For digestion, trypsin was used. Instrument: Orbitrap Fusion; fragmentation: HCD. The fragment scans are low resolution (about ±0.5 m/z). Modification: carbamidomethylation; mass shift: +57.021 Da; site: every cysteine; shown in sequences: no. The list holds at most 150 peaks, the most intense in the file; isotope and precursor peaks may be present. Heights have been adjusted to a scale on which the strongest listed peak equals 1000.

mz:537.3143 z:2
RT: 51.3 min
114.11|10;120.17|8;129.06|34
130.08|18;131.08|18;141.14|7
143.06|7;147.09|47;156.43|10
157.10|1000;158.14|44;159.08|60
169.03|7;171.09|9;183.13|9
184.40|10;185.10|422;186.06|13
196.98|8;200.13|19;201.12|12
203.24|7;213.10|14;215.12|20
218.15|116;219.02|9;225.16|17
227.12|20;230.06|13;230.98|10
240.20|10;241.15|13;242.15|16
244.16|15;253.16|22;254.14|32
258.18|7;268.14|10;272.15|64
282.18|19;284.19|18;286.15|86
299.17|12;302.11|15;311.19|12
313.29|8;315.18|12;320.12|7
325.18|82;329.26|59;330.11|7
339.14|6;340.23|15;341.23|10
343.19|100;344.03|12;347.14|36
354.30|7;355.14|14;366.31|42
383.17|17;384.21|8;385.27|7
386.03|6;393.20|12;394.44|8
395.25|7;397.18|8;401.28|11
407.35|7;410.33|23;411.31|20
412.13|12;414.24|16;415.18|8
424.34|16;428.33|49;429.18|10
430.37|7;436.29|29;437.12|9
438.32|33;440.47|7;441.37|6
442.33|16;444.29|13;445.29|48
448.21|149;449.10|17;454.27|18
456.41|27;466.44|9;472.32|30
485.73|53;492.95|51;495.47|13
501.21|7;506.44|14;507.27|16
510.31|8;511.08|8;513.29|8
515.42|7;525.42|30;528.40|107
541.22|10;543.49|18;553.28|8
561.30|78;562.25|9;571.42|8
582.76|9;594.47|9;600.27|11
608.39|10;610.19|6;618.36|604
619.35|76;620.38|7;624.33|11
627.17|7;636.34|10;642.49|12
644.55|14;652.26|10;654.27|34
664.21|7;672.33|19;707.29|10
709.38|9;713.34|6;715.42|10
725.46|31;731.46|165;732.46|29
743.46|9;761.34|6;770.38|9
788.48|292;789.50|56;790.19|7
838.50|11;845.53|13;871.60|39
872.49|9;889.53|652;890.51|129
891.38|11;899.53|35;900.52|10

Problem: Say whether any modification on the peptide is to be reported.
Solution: None.

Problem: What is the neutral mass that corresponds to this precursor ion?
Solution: 1072.614 Da, i.e. (m/z − 1.00728) × 2.

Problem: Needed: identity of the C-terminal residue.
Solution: K = lysine.

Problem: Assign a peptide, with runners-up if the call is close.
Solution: AITGLGLTEAK
Assignment confidence: firm, 99%

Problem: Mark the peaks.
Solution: y(1)-18 (129.06), y(1) (147.09), a(2) (157.10), b(2) (185.10), y(2) (218.15), b(3) (286.15), b(4)-18 (325.18), y(3)-18 (329.26), b(4) (343.19), y(3) (347.14), y(7)^2 (366.31), a(5) (428.33), b(5)-18 (438.32), y(9)^2 (445.29), y(4) (448.21), y(4) M+1 (449.10), b(5) (456.41), precursor-18^2 (528.40), y(5) (561.30), y(5) M+1 (562.25), y(6) (618.36), y(6) M+1 (619.35), y(7) (731.46), y(7) M+1 (732.46), y(8) (788.48), y(8) M+1 (789.50), y(9) (889.53), y(9) M+1 (890.51), a(10) (899.53)

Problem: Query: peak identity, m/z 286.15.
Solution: Ion: b(3). m/z: 286.15. Corresponds to the first 3 residues (AIT), charge 1+.